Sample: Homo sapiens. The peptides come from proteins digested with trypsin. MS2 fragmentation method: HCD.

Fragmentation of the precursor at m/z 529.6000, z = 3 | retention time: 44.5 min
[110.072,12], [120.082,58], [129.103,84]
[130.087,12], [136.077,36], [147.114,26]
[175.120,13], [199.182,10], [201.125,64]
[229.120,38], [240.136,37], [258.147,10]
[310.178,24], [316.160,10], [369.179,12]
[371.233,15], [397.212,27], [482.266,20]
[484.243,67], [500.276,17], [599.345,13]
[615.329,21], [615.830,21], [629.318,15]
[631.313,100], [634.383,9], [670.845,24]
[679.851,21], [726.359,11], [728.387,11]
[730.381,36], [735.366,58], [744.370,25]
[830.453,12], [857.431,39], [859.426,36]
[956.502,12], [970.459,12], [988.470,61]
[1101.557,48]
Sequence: VEEKIQ[Deamidated]EVFSSYK, high
PTMs: deamidation on Q6
Monoisotopic mass: 1585.7876 Da
Cleavages seen: 12 of 12
Precursor neutral mass: 1585.778 Da
Order taken from the database: none
Ion assignments: 120.082 imm F; 129.103 y(1)-H2O; 130.087 y(1)-NH3; 136.077 imm Y; 147.114 y(1); 201.125 a(2); 229.120 b(2); 240.136 EK-H2O internal; 258.147 EK internal; 310.178 y(2); 316.160 y(5)^2+; 371.233 EKI internal; 397.212 y(3); 484.243 y(4); 500.276 EEKI internal; 599.345 b(5); 615.329 y(10)^2+; 615.830 y(10)^2+ iso1; 631.313 y(5); 670.845 y(11)-H2O^2+; 679.851 y(11)^2+; 728.387 b(6); 730.381 y(6); 735.366 y(12)-H2O^2+; 744.370 y(12)^2+; 857.431 b(7); 859.426 y(7); 956.502 b(8); 970.459 y(8)-H2O; 988.470 y(8); 1101.557 y(9)